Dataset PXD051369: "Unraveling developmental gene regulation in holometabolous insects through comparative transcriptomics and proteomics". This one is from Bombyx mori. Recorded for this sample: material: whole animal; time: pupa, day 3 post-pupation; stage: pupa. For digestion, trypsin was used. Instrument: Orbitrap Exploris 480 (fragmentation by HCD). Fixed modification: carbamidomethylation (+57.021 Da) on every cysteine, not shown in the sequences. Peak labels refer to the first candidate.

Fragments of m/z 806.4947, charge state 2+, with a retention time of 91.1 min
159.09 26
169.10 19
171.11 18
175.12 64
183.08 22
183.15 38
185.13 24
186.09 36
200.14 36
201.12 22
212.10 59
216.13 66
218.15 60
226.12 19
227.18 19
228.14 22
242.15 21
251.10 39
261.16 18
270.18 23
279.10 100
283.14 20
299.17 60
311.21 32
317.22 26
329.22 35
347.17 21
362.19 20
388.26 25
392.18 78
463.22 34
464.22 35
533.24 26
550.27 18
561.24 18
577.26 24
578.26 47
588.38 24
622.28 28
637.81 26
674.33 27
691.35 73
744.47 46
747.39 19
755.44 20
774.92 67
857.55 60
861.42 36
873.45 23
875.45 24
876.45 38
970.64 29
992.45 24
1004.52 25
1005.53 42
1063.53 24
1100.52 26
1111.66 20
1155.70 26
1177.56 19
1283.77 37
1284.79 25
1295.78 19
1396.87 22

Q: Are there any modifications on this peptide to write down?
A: Modifications to report: none.

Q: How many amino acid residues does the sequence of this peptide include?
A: Number of residues: 17.

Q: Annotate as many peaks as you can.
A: 200.14 -> y2-H2O, 201.12 -> y2-NH3, 216.13 -> b2, 218.15 -> y2, 242.15 -> internal LGA, 270.18 -> internal LGV, 299.17 -> internal NAI, 311.21 -> b3-H2O, 317.22 -> y3, 329.22 -> b3, 388.26 -> y4, 588.38 -> y6, 744.47 -> y8, 755.44 -> b8, 857.55 -> y9, 970.64 -> y10, 1111.66 -> b12, 1155.70 -> y12, 1283.77 -> y14, 1295.78 -> b14, 1396.87 -> y15

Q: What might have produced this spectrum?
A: SKLGANAILGVSLAVAK 0.99

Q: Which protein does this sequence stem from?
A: Enolase (100037426, A1YQ87), residues 104 to 120 (shared; other genes: 2).

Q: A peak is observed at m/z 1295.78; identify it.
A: The ion at m/z 1295.78 is b14, corresponding to the first 14 residues (SKLGANAILGVSLA), charge 1+.

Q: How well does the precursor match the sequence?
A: Against the calculated m/z of 806.4932, the error is +1.8 ppm.